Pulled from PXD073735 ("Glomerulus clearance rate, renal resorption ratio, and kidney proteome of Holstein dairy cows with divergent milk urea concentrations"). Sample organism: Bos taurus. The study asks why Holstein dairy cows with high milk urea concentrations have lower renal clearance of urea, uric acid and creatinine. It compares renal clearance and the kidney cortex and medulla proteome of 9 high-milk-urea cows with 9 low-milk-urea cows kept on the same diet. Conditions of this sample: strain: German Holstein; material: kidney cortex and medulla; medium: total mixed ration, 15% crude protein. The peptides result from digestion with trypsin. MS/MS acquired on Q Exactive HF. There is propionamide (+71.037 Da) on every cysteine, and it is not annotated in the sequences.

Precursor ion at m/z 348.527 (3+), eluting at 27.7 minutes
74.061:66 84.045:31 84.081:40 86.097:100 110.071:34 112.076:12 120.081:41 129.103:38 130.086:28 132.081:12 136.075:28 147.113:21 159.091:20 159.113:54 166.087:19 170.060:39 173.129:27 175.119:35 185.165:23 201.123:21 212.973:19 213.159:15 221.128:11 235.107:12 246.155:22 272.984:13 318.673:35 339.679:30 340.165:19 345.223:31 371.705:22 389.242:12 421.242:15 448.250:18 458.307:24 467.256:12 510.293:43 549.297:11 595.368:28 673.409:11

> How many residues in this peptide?
A total of 9 residues.

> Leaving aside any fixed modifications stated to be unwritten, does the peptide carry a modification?
Yes. Modification entry: oxidation on M4.

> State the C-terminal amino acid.
That is arginine (R).

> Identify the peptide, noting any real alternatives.
TTVM[Oxidation]HLVAR
Reliability: confident, 99%

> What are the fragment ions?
{"y1 +R": 175.119, "y2 +A": 246.155, "y3 +V": 345.223, "y4 +L": 458.307, "y5 +H": 595.368, "y6++ +M[Oxidation]": 371.705, "y7++ +V": 421.242, "y7-CH4SO++": 389.242, "a1": 74.061, "immonium L/I": 86.097, "immonium H": 110.071}

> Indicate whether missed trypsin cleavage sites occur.
Zero missed sites.